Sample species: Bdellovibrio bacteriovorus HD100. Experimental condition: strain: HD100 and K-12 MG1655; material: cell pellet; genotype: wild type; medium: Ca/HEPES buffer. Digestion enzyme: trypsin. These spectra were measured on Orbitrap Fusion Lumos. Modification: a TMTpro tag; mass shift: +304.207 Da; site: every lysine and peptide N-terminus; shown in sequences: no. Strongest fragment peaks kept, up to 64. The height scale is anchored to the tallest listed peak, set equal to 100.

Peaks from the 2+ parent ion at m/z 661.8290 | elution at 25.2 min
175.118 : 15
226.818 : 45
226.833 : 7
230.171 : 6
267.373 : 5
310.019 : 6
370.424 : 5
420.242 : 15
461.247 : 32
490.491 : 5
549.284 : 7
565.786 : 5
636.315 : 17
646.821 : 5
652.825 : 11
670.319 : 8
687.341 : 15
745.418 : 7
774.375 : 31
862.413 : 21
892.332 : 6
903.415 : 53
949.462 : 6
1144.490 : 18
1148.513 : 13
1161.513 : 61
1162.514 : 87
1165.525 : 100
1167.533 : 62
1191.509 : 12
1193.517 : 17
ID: DESPESQAR
P(correct): 99%
Modified residues: only the fixed ones
Chemical formula: C47[13C]7H88N14[15N]2O22
Theoretical neutral mass: 1321.6435 Da
Precursor mass error: -0.0 ppm
Backbone bonds with an ion: 5 of 8
Protein: DNA 3'-5' helicase (pcrA, Q6MI36)
Location: 504-512
Taxon: Bdellovibrio bacteriovorus
Residues whose order the peaks leave open: P4-E5, S6-A8
What each peak is:
- y1, 175.12
- y4, 461.25
- y6, 687.34
- y7, 774.38
- y8, 903.42
- b1, 420.24
- b2, 549.28
- b3, 636.32
- b5, 862.41
- y6-NH3, 670.32
- precursor-H2O++, 652.83